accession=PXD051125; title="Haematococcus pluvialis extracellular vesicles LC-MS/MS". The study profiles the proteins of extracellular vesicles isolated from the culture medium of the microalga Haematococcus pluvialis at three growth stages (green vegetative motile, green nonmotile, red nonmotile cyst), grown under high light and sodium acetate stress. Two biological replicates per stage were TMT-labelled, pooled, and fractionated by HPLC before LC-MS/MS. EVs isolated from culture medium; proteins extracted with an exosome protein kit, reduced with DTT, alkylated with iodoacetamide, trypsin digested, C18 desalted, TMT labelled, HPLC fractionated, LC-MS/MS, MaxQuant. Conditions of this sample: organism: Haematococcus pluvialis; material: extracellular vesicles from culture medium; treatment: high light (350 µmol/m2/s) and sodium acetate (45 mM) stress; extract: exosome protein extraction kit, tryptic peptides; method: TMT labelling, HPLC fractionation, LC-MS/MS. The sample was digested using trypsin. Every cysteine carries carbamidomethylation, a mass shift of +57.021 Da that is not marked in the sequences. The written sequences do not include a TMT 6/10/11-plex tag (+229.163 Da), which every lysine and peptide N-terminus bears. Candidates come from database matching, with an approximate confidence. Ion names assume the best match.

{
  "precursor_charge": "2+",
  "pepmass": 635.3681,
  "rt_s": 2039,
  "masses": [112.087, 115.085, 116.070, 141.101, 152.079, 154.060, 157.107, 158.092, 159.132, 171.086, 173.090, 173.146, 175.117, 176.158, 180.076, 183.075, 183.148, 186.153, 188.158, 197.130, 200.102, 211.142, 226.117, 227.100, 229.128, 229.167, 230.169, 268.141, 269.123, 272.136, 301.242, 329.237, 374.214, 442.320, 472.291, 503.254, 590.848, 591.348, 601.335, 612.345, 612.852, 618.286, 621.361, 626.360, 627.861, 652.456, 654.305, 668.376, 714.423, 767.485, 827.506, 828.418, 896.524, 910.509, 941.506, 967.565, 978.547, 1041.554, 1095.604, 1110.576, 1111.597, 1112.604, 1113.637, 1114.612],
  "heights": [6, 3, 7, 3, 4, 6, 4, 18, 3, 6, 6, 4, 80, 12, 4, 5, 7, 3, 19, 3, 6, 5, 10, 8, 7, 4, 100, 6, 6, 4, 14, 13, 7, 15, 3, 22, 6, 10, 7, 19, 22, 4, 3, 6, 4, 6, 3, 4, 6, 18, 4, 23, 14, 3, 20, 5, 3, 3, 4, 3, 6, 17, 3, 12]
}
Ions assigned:
- imm R-NH3, 112.087
- y1-H2O, 157.107
- y1-NH3, 158.092
- y1, 175.117
- LP-CO internal, 183.148
- AQ internal, 200.102
- LP internal, 211.142
- whole tag, 230.169
- a1, 301.242
- b1, 329.237
- y3, 374.214
- b2, 442.320
- y4, 503.254
- y5, 618.286
- prec-H2O²⁺, 626.360
- b4, 652.456
- PLDEAQ internal, 654.305
- b5, 767.485
- y7, 828.418
- b6, 896.524
- y8, 941.506
- b7, 967.565
- b8, 1095.604
Suggested sequence: VLPLDEAQR
Certainty: 99%
Other possibilities: none close
PTMs: only the fixed ones
Elemental formula: C53[13C]4H97N14[15N]O17
Monoisotopic mass: 1268.7291 Da
Explained intensity: 60%
Bond coverage: 7 of 8
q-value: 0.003
Termini: one end was not made by the enzyme
Order taken from the database: P3-L4